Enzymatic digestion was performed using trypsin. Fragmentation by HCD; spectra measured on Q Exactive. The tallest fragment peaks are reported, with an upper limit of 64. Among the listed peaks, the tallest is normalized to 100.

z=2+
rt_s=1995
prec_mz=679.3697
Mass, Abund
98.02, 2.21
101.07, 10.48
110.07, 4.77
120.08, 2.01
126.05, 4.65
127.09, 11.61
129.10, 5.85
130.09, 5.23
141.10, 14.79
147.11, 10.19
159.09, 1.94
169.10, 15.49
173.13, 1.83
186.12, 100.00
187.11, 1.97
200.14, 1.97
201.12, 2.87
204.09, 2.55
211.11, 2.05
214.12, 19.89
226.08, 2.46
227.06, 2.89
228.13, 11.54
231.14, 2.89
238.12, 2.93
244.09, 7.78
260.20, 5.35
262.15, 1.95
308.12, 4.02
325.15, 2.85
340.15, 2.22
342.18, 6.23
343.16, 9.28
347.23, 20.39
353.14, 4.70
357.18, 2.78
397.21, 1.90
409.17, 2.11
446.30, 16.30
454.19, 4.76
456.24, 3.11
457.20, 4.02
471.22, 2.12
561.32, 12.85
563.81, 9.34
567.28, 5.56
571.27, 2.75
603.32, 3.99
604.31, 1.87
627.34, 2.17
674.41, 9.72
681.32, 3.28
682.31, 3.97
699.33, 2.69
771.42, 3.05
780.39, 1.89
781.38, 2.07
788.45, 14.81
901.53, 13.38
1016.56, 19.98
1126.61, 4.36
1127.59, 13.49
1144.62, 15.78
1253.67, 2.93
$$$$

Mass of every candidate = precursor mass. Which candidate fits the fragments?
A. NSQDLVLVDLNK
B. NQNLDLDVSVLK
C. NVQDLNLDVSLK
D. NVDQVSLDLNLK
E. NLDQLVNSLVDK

C. Matches (b and y ions) = 1 for A, 3 for B, 13 for C, 6 for D and 5 for E.

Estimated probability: 99%
Fragment assignments:
101.07 → immonium Q
129.10 → y1-H2O
130.09 → y1-NH3
147.11 → y1
169.10 → int. VS-H2O
173.13 → int. SL-CO
186.12 → a2
187.11 → int. VS
200.14 → int. VQ-CO
201.12 → int. SL
214.12 → b2
228.13 → int. VQ
244.09 → int. QD
260.20 → y2
325.15 → b3-NH3
342.18 → b3
343.16 → int. VQD
347.23 → y3
357.18 → int. QDL
446.30 → y4
456.24 → int. VQDL
457.20 → b4
471.22 → int. QDLN
561.32 → y5
563.81 → y10-H2O²⁺
674.41 → y6
771.42 → y7-NH3
780.39 → b7-NH3
788.45 → y7
901.53 → y8
1016.56 → y9
1126.61 → y10-H2O
1127.59 → y10-NH3
1144.62 → y10